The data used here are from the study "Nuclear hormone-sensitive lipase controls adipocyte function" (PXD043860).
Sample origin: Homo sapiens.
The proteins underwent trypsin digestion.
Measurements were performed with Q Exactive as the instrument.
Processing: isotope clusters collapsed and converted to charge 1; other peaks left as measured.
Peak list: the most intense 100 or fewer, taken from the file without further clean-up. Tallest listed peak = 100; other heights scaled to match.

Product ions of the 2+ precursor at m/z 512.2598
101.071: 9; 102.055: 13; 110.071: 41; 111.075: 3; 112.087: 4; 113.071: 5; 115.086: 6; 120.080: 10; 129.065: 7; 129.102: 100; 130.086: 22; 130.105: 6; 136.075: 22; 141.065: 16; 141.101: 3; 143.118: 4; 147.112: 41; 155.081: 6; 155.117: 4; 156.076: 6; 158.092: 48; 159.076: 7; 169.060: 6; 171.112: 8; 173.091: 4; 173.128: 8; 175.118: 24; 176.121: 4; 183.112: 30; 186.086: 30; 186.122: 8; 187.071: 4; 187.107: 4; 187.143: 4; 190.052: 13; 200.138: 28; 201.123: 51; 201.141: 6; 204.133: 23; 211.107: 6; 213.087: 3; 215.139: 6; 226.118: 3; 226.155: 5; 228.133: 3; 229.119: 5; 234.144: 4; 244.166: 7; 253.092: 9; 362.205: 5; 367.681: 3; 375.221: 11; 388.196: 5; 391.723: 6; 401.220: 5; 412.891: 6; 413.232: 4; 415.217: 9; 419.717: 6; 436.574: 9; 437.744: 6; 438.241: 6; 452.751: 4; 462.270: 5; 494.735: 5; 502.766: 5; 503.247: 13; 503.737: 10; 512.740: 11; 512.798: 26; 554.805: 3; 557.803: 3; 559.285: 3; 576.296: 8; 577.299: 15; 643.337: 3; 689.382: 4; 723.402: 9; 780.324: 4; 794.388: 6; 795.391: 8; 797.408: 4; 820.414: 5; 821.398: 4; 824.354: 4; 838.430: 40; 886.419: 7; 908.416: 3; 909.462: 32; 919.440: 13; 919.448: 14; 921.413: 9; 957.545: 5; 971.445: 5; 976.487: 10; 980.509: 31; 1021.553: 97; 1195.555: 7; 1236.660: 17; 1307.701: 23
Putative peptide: NADGYKLDK
Probability: 0.99
Close rivals: none
Elemental formula: C44H70N12O16; Monoisotopic mass: 1022.5033 Da; Error: +1.7 ppm; Matched intensity: 33%; Cleavages seen: 5 of 8; Protein's organism: Homo sapiens; Neutral mass: 1022.505 Da; Order not shown by the fragments: G4-K6, L7-D8
Peak labels: 129.102 y(1)-H2O, 158.092 a(2), 147.112 y(1), 838.430 y(7), 909.462 y(8), 186.086 b(2), 136.075 Imm-Y, 130.086 y(1)-NH3, 503.247 prec-H2O++, 375.221 y(3), 723.402 y(6), 169.060 b(2)-NH3, 419.717 y(7)++, 130.105 y(1)-H2O isotope, 362.205 y(6)++, 462.270 internal-GYKL, 820.414 y(7)-H2O, 821.398 y(7)-NH3